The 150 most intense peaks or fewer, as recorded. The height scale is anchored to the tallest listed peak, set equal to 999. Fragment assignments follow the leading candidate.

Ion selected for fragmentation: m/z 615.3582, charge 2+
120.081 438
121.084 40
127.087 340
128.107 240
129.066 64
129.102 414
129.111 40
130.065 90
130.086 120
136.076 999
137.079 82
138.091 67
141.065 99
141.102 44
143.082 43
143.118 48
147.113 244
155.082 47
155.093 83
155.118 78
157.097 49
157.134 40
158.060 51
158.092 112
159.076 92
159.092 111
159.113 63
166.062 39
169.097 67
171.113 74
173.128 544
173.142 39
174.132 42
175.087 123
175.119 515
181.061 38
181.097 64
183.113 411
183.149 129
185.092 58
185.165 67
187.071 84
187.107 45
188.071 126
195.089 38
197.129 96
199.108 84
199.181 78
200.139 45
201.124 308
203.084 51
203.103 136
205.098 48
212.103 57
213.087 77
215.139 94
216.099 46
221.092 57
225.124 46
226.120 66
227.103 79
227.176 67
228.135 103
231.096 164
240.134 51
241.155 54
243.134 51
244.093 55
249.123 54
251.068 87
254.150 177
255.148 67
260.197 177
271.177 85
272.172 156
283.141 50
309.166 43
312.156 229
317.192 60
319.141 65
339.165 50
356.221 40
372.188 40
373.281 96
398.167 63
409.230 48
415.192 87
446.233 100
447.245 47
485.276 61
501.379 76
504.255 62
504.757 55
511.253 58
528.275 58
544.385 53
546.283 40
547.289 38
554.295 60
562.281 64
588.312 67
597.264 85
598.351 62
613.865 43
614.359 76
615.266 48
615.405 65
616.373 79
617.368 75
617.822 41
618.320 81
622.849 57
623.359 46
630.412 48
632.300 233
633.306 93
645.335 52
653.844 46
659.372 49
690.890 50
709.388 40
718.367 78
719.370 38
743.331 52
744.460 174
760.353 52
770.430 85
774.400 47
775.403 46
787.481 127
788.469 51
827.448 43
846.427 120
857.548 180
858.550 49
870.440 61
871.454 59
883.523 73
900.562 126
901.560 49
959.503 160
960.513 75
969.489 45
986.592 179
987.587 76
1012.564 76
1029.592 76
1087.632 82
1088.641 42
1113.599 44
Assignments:
147.11: y_1
260.20: y_2
373.28: y_3
544.39: y_4
900.56: y_7
1029.59: y_8
201.12: b_2
129.10: y_1-H2O
130.09: y_1-NH3
883.52: y_7-NH3
1012.56: y_8-NH3
183.11: b_2-H2O
312.16: b_3-H2O
173.13: a_2
415.19: int(NEK(+43.01))
528.28: int(LNEK(+43.01))
174.13: a_2 isotope
901.56: y_7 isotope
Ranked matches:
- VTELNEK(+43.01)LLK	fairly high, 90%
Precursor mass error: -0.7 ppm; Share of listed intensity explained: 22%; Protein match: isoleucine--tRNA ligase (PTSG_12343, F2UBS1); Position in protein: 530-539; Neutral mass: 1228.702 Da; Residues the ladder does not order: V1-T2, L4-E6

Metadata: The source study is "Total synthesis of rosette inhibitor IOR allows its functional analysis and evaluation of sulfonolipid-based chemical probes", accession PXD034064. Enzymatic digestion was performed using trypsin.